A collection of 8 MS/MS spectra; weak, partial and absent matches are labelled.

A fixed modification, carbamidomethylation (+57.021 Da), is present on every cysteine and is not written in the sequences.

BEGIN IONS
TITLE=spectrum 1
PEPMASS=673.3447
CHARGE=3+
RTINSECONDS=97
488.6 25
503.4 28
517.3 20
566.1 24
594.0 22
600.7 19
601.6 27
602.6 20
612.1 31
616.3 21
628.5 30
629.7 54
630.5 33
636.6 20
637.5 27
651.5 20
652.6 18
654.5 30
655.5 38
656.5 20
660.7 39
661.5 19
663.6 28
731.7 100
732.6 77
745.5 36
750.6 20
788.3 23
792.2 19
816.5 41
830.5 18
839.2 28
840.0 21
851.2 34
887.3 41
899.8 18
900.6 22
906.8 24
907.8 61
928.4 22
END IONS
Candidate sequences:
1. FADVACAGP(ox)LLAAELDALGK | 35%
Fragment annotation: 503.4 -> y5, 616.3 -> y6, 745.5 -> y7, 816.5 -> y8, 900.6 -> y18++, 637.5 -> b13++, 628.5 -> b13-H2O++

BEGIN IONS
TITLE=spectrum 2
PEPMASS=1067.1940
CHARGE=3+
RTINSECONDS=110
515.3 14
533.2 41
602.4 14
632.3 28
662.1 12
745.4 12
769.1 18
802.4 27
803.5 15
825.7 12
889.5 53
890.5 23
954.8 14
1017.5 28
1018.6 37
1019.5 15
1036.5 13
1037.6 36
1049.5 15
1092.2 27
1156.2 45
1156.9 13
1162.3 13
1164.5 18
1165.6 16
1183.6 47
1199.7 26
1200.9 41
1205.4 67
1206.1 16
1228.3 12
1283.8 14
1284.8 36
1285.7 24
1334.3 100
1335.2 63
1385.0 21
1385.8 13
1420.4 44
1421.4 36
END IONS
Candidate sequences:
1. KHEIISEAEAEVAEIQ(deam)EQFQSGLVTAGER | 65%
2. KHEIISEAEAEVAEIQEQ(deam)FQSGLVTAGER | 15%
Fragment annotation, taking the likeliest candidate: 533.2 -> y5, 632.3 -> y6, 745.4 -> y7, 802.4 -> y8, 889.5 -> y9, 1017.5 -> y10, 1164.5 -> y11, 1037.6 -> b9, 769.1 -> b14++, 825.7 -> b15++, 954.8 -> b17++, 1018.6 -> b18++, 1092.2 -> b19++, 1156.2 -> b20++, 1199.7 -> b21++, 1228.3 -> b22++, 1284.8 -> b23++, 1334.3 -> b24++, 1385.0 -> b25++, 1420.4 -> b26++, 515.3 -> y5-H2O, 803.5 -> y8 isotope, 1165.6 -> y11 isotope

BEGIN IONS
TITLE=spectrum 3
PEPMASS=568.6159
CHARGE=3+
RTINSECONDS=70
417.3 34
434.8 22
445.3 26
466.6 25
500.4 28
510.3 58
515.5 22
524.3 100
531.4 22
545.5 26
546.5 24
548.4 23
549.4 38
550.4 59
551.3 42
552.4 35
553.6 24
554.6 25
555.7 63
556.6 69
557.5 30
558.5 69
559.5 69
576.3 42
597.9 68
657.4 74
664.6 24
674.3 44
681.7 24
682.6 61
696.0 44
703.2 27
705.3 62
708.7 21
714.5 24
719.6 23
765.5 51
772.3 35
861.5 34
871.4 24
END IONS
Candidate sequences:
1. LGE(me)PVFDVQECQIR | 85%
Stretches of unproven order: L1-E3, P4-V5, C11-Q12
Fragment annotation: 576.3 -> y4, 705.3 -> y5, 466.6 -> y7++, 524.3 -> y8++, 597.9 -> y9++, 696.0 -> y11++, 510.3 -> b5, 657.4 -> b6, 772.3 -> b7, 871.4 -> b8, 500.4 -> b9++, 708.7 -> b12++, 765.5 -> b13++

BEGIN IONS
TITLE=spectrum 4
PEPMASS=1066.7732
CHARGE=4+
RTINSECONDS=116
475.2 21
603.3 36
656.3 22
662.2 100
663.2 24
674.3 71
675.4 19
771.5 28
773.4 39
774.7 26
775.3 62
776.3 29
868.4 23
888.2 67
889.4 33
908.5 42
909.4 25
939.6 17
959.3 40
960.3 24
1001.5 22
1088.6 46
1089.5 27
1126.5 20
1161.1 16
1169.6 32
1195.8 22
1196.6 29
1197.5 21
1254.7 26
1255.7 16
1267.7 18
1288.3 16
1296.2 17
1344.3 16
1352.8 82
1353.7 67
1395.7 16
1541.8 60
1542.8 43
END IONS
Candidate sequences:
1. CGDAQMLLAEEQTQLAHLNNTAVTIPAATLSDLVAQQAQ(deam)K | 40%
2. CGDAQMLLAEEQTQLAHLNNTAVTIPAATLSDLVAQQ(deam)AQK | 35%
3. CGDAQMLLAEEQTQLAHLNNTAVTIPAATLSDLVAQ(deam)QAQK | 10%
Fragment annotation, taking the likeliest candidate: 475.2 -> y4, 603.3 -> y5, 674.3 -> y6, 773.4 -> y7, 1001.5 -> y9, 1088.6 -> y10, 1541.8 -> y15, 771.5 -> y15++, 656.3 -> y6-H2O, 868.4 -> y8-H2O, 1161.1 -> b21-H2O++, 1196.6 -> b22-H2O++, 675.4 -> y6 isotope, 1542.8 -> y15 isotope

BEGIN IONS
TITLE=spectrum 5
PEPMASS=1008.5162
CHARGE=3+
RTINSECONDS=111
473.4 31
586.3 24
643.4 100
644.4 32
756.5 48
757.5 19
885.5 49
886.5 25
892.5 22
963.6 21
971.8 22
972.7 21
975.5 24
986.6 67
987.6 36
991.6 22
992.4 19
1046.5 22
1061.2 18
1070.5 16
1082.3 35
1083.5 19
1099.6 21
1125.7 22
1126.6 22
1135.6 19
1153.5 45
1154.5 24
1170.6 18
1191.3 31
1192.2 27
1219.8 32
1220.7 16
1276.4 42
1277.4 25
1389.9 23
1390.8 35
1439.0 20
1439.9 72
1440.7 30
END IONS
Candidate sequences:
1. TTAAACLM(diox)TEAPSFANLAALTELGIQVVK | 35%
Fragment annotation: 473.4 -> y4, 586.3 -> y5, 643.4 -> y6, 756.5 -> y7, 885.5 -> y8, 986.6 -> y9, 1099.6 -> y10, 1170.6 -> y11, 971.8 -> y19++, 1082.3 -> b10, 1153.5 -> b11, 1191.3 -> b23++, 1219.8 -> b24++, 1276.4 -> b25++, 1389.9 -> b27++, 1439.0 -> b28++, 1135.6 -> b11-H2O, 1061.2 -> b21-H2O++, 1125.7 -> b22-H2O++, 644.4 -> y6 isotope, 757.5 -> y7 isotope, 886.5 -> y8 isotope, 987.6 -> y9 isotope, 1083.5 -> b10 isotope, 1154.5 -> b11 isotope

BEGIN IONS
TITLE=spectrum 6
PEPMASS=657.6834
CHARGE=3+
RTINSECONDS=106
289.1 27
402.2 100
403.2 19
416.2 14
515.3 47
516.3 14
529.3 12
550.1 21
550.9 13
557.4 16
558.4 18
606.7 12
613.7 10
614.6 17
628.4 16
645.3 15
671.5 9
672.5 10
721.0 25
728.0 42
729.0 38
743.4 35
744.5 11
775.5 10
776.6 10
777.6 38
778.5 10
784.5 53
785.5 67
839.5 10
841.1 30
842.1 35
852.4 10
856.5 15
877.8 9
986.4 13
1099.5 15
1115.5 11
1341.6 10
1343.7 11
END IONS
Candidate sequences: not identified

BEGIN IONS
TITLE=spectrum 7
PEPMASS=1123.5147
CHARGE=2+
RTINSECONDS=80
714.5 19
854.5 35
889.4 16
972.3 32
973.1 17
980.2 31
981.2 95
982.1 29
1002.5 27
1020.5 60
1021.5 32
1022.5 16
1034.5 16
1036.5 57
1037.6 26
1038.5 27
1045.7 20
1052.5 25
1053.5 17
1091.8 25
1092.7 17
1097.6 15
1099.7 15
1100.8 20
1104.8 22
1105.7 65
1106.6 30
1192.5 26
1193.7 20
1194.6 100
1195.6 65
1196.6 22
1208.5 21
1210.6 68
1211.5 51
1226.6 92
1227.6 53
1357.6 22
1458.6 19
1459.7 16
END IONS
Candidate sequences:
1. GVEPIYETMPGW(diox)SESTFGVK | 20%
2. GVEPIYETM(diox)PGWSESTFGVK | 15%
Fragment annotation, taking the likeliest candidate: 854.5 -> y8, 1226.6 -> y11, 1357.6 -> y12, 1458.6 -> y13, 981.2 -> y17++, 1045.7 -> y18++, 889.4 -> b8, 1020.5 -> b9, 1208.5 -> y11-H2O, 1002.5 -> b9-H2O, 1021.5 -> b9 isotope, 1227.6 -> y11 isotope, 1459.7 -> y13 isotope

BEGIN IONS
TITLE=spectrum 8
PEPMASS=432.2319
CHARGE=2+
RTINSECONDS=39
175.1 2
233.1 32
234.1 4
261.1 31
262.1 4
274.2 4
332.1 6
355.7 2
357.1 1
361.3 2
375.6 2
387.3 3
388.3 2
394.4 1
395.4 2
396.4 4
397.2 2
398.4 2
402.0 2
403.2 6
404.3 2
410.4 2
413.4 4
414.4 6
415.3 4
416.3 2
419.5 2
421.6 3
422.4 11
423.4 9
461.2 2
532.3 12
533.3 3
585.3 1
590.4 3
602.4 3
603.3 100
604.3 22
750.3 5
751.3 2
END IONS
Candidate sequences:
1. LFAEQ(deam)VR | 99%
Stretches of unproven order: none
Fragment annotation: 175.1 -> y1, 274.2 -> y2, 403.2 -> y3, 532.3 -> y4, 603.3 -> y5, 750.3 -> y6, 375.6 -> y6++, 261.1 -> b2, 332.1 -> b3, 461.2 -> b4, 590.4 -> b5, 233.1 -> a2, 404.3 -> y3 isotope, 533.3 -> y4 isotope, 604.3 -> y5 isotope, 751.3 -> y6 isotope

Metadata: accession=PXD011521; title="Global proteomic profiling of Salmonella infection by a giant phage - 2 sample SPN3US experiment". Cells pelleted and boiled in SDS buffer; SDS-PAGE with six gel slices per lane; TCEP reduction, iodoacetamide alkylation, trypsin digestion; label-free HPLC-ESI-MS/MS on an LTQ Orbitrap Velos Pro. Peptides were produced with trypsin as the protease. The mass spectrometer used for acquisition was LTQ Orbitrap Velos. Expect fragment mass errors of up to 0.5 m/z.